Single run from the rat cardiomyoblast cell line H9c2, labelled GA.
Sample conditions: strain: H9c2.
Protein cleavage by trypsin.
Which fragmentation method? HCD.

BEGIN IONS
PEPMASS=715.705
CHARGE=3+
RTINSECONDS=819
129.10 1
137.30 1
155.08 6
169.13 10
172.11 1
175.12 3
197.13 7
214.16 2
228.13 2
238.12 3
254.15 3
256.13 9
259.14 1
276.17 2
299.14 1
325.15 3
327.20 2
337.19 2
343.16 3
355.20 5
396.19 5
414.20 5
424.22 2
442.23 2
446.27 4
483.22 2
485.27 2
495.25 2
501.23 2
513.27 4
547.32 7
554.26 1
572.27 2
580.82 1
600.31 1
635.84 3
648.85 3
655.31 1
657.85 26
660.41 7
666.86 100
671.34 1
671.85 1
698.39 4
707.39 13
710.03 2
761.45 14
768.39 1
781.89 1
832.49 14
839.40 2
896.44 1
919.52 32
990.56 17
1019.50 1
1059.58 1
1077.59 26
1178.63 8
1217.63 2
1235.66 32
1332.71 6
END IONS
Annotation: {"1019.50": "y9", "781.89": "y14^2", "839.40": "y15^2", "129.10": "y1-18", "214.16": "a2", "710.03": "prec-17^3"}
Match: QLLLDSQSQLEEAKSEAQK (0.60)
Precursor neutral mass: 2144.093 Da
Further peaks fit a co-eluting peptide: VPGTSASATLTGLTR [z=2] - y1 175.12, b2 197.13, b3 254.15, y2 276.17, b4 355.20, b5 442.23, y4 446.27, b6 513.27, y5 547.32, y6 660.41, b8 671.34, y7 761.45, y8 832.49, y9 919.52, y10 990.56, y11 1077.59, y12 1178.63, y13 1235.66, y14 1332.71